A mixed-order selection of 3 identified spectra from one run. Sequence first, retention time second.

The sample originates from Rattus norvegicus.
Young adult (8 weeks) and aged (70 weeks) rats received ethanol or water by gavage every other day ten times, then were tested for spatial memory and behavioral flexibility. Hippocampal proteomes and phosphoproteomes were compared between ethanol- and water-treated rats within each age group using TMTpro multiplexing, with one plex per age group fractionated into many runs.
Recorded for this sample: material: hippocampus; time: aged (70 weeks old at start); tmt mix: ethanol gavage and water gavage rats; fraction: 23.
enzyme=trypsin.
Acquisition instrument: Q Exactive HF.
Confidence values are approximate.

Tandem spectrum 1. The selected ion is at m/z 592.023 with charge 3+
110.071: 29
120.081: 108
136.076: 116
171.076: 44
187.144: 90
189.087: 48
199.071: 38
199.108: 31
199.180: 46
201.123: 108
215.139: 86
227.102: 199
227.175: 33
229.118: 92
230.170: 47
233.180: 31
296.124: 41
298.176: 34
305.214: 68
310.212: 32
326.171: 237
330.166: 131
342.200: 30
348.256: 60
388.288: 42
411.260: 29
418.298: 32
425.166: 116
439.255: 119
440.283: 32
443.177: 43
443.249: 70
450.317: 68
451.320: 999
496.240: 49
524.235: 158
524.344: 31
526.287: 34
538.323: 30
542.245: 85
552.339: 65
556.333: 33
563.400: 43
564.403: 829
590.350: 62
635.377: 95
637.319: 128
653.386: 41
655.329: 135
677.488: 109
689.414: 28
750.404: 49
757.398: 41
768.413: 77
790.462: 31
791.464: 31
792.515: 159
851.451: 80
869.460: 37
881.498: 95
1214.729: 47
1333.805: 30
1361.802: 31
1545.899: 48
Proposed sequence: ESPEVLLTLDILK[TMTpro]
Assignment confidence: high, 99%
Next best: none
Explained peaks: y1+ = 451.320; y2+ = 564.403; PEV internal = 326.171; PE internal = 227.102; y4+ = 792.515; b5-H2O+ = 524.235; b6+ = 655.329; TLD internal = 330.166; b6-H2O+ = 637.319; PEVL internal = 439.255; b4-H2O+ = 425.166; y3+ = 677.488; EV-CO internal = 201.123; EV internal = 229.118; LT-CO internal = 187.144; LT internal = 215.139; b5+ = 542.245; b8-H2O+ = 851.451; b7+ = 768.413; LTLD internal = 443.249; intact tag = 305.214; PEVLL internal = 552.339; b7-H2O+ = 750.404; a2+ = 189.087; LL-CO internal = 199.180; b4+ = 443.177; b3-H2O+ = 296.124; PEVLLT internal = 653.386; b2-H2O+ = 199.071; b8+ = 869.460; LL internal = 227.175; PE-CO internal = 199.108; EVL internal = 342.200
RT: 98.6 min

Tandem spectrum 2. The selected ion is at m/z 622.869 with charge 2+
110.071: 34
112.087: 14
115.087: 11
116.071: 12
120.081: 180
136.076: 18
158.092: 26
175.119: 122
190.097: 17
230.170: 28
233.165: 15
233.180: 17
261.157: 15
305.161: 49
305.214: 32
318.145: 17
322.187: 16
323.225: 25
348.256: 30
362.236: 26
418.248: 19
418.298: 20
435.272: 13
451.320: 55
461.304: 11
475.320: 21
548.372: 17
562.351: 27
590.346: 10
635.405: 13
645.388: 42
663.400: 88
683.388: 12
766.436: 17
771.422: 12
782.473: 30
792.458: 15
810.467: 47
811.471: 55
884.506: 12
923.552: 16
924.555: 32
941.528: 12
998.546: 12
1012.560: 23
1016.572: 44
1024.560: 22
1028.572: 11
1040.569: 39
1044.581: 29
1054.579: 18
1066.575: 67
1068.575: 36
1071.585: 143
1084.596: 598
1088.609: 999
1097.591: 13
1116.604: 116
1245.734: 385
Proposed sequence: [TMTpro]-GLSTFLFR
Assignment confidence: high, 99%
Next best: none
Explained peaks: imm F = 120.081; y1+ = 175.119; b4+ = 663.400; y2-NH3+ = 305.161; b5+ = 810.467; b4-H2O+ = 645.388; intact tag = 305.214; a5+ = 782.473; b3+ = 562.351; b1+ = 362.236; y1-NH3+ = 158.092; b2+ = 475.320; y3-NH3+ = 418.248; y2+ = 322.187; b6+ = 923.552; b5-H2O+ = 792.458; imm R-NH3 = 112.087; y3+ = 435.272; a4+ = 635.405; y5+ = 683.388
RT: 82.7 min

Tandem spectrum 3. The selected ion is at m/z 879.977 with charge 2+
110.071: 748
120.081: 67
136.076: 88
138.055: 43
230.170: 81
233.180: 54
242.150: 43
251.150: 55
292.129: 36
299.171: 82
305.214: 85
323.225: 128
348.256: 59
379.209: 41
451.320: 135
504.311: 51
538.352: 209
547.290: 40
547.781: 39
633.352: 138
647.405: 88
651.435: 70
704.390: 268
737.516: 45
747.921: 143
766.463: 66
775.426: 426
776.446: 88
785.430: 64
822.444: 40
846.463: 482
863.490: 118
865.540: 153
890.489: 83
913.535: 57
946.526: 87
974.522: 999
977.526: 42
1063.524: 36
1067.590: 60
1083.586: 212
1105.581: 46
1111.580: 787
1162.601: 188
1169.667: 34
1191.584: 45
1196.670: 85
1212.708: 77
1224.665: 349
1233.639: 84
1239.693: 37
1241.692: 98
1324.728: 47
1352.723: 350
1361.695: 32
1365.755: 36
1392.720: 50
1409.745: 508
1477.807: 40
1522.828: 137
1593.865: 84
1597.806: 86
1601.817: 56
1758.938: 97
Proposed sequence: [TMTpro]-QAEAAAQHLQGLAF
Assignment confidence: high, 99%
Next best: none
Explained peaks: b7+ = 974.522; b8+ = 1111.580; imm H = 110.071; b11+ = 1409.745; b6+ = 846.463; b5+ = 775.426; b10+ = 1352.723; b9+ = 1224.665; b4+ = 704.390; a8+ = 1083.586; b3+ = 633.352; b12+ = 1522.828; parent+ = 1758.938; a7+ = 946.526; a9+ = 1196.670; intact tag = 305.214; b13+ = 1593.865; LQG internal = 299.171; imm F = 120.081; y7+ = 785.430; HL internal = 251.150; b2+ = 504.311; b11-NH3+ = 1392.720; a10+ = 1324.728; LQ internal = 242.150; QHL internal = 379.209; b8-H2O++ = 547.290; b8-NH3++ = 547.781
RT: 71.0 min